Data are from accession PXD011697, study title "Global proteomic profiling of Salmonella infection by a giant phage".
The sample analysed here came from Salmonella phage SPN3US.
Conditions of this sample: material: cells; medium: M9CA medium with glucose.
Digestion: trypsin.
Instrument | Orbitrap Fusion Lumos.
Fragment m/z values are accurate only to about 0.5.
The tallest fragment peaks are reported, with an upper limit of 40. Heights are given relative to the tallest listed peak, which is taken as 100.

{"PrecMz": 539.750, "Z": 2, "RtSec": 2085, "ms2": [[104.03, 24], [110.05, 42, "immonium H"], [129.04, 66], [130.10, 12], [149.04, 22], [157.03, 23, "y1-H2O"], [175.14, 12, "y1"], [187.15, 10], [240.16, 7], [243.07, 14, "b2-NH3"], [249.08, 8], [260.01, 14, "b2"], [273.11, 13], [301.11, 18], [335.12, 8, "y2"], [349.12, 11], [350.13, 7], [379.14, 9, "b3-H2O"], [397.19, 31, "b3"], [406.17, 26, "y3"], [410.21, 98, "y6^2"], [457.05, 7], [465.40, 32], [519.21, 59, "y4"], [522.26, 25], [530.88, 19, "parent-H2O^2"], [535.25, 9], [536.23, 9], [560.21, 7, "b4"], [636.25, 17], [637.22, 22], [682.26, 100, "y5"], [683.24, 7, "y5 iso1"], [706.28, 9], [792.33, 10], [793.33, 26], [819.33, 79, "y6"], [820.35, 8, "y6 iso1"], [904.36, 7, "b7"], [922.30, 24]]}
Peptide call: MQHYLAC(cam)R (0.99)
PTMs: carbamidomethylation on C7 | Molecular formula: C45H71N15O12S2 | Calculated mass: 1077.4848 Da | Intensity explained: 59% | Bonds covered: 6 of 7 | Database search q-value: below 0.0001